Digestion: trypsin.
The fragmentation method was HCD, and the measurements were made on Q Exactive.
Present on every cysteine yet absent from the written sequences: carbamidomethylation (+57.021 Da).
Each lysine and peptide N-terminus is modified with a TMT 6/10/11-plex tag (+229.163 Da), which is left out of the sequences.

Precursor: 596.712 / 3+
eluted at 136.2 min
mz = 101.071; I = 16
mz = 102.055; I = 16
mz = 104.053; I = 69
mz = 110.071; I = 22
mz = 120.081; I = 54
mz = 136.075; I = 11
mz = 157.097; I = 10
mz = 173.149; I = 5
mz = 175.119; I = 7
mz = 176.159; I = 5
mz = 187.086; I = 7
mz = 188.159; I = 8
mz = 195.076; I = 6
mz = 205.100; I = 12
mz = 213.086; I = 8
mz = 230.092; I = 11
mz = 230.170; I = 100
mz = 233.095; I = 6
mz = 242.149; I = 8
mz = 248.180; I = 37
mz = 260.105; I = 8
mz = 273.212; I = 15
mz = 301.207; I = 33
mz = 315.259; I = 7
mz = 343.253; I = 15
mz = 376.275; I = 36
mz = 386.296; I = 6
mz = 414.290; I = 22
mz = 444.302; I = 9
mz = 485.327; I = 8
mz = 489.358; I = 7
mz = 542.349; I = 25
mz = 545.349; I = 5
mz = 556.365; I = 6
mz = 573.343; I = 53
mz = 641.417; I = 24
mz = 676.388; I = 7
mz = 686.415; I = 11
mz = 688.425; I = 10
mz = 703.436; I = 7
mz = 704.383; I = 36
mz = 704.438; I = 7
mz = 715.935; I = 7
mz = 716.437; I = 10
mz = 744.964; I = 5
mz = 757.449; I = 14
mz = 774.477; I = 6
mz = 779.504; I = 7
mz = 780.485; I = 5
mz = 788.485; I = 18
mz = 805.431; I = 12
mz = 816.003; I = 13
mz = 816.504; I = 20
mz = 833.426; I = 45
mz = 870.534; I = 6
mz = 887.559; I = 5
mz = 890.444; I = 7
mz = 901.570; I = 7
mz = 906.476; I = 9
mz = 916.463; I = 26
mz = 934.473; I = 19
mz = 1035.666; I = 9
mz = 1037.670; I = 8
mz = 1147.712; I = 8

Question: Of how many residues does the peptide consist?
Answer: It has 12 residues.

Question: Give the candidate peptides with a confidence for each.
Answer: AIQVFLLAGNRK, probability 0.99

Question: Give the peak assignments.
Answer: 376.275 y1; 703.436 y4; 774.477 y5; 887.559 y6; 1147.712 y8; 301.207 b1; 414.290 b2; 542.349 b3; 641.417 b4; 788.485 b5; 901.570 b6; 686.415 y4-NH3; 757.449 y5-NH3; 870.534 y6-NH3; 273.212 a1; 386.296 a2; 242.149 int. LAG; 101.071 Imm-Q; 120.081 Imm-F; 230.170 cleaved tag

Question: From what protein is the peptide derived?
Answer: Laminin subunit alpha-5 (Lama5, Q61001), residues 3030 to 3041 (other genes whose proteins hold it: 2).

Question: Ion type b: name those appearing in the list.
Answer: b1, b2, b3, b4, b5 and b6.